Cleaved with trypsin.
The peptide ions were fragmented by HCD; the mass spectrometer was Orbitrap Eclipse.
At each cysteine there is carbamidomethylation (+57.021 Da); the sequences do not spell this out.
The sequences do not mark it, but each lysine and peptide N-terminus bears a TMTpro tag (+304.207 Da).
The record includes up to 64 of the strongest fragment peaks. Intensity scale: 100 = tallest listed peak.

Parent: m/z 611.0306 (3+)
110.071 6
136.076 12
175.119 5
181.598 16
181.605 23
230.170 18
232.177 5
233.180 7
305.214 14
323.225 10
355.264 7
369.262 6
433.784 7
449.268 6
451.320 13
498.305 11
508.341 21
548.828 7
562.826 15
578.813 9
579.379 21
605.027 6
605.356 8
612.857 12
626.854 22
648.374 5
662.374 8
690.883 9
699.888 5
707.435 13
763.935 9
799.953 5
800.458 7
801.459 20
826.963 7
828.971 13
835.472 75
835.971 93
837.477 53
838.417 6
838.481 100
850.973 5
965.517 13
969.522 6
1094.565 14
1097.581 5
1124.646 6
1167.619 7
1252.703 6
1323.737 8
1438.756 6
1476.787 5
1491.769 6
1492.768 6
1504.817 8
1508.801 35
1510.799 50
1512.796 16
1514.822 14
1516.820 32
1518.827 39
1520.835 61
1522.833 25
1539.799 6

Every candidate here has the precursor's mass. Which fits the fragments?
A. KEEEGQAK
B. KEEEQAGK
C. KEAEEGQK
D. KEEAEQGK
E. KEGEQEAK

Option B.

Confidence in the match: 0.99
Explained peaks:
  451.320 y(1)
  508.341 y(2)
  579.379 y(3)
  707.435 y(4)
  965.517 y(6)
  1094.565 y(7)
  369.262 b(1)²⁺
  433.784 b(2)²⁺
  498.305 b(3)²⁺
  1124.646 b(4)
  562.826 b(4)²⁺
  1252.703 b(5)
  626.854 b(5)²⁺
  1323.737 b(6)
  662.374 b(6)²⁺
  690.883 b(7)²⁺
  605.027 precursor-H2O³⁺
  605.356 precursor-NH3³⁺
  305.214 tag ion